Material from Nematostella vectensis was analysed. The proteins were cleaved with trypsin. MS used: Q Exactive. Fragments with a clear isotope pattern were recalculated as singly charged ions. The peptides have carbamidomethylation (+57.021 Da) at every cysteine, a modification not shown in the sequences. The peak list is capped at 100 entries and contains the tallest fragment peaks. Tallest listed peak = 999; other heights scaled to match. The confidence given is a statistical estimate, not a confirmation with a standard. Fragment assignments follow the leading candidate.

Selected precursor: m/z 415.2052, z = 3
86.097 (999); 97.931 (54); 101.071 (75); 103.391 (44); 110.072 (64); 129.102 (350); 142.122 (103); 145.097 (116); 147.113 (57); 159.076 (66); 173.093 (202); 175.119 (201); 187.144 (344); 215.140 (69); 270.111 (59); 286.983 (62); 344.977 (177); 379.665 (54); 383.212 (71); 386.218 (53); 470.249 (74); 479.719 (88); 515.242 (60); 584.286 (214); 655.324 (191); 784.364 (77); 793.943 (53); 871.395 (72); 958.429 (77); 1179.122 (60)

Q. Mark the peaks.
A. 175.119 y1 | 383.212 y3 | 470.249 y4 | 584.286 y5 | 655.324 y6 | 784.364 y7 | 871.395 y8 | 958.429 y9 | 479.719 y9++ | 515.242 y10++ | 215.140 b2 | 187.144 a2 | 145.097 internal TA-CO | 159.076 internal AS | 173.093 internal TA | 86.097 imm L/I | 110.072 imm H

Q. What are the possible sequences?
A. ITASSEANSAHR
Confidence in the match: firm

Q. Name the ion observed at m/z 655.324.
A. It is y6 at m/z 655.324: the last 6 residues (ANSAHR), charge 1+.

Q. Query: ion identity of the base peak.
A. At m/z 86.097 the ion is imm L/I, which denotes the immonium ion of leucine or isoleucine.

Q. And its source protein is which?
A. Uncharacterized protein (NEMVEDRAFT_v1g247592, A7SV43), residues 823 to 834.